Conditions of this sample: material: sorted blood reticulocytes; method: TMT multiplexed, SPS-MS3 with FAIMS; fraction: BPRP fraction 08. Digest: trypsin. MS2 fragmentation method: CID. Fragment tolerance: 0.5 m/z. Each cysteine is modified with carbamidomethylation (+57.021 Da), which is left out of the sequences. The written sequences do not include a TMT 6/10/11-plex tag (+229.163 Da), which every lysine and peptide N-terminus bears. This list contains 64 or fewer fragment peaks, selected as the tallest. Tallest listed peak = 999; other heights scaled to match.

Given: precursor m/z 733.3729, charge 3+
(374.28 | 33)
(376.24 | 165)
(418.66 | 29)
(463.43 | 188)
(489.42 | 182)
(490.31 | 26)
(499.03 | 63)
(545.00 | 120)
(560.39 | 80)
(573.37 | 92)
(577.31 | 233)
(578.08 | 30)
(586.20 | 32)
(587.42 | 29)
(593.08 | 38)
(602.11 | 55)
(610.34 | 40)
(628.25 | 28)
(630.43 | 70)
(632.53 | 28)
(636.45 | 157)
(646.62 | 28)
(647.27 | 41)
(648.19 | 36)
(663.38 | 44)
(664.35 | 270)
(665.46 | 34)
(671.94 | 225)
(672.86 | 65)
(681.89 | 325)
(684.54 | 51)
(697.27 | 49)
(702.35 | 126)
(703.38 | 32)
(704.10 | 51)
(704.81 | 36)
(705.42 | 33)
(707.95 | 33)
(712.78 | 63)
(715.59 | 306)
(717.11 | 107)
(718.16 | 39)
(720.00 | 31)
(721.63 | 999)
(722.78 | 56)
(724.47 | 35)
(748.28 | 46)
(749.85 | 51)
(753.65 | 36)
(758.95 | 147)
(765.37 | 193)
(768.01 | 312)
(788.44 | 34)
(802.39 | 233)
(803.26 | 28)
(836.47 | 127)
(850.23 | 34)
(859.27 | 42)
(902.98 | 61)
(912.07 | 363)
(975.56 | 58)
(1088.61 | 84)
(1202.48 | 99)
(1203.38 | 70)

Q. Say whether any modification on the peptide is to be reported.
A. The answer is no.

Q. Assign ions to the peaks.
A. y1 = 376.24 | y2 = 463.43 | y3 = 577.31 | y4 = 664.35 | y5 = 765.37 | y6 = 836.47 | y6(2+) = 418.66 | b3 = 573.37 | b4 = 702.35 | b7 = 975.56 | b8 = 1088.61 | b8(2+) = 545.00 | b9 = 1202.48 | b10(2+) = 681.89 | b12(2+) = 768.01 | b15(2+) = 912.07 | y3-NH3 = 560.39 | b12-H2O(2+) = 758.95 | b13-H2O(2+) = 802.39 | y4 iso1 = 665.46 | b4 iso1 = 703.38 | b9 iso1 = 1203.38

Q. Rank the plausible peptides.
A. ETLEGTDLNCATSNSK
Confidence in the match: 99%

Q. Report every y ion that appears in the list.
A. y1, y2, y3, y4, y5 and y6.

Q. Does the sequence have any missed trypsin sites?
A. Missed cleavages: none.

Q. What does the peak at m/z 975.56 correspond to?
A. Peak m/z 975.56 -> b7: the first 7 residues (ETLEGTD), charge 1+.

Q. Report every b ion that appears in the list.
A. b3, b4, b7, b8, b9, b10, b12 and b15.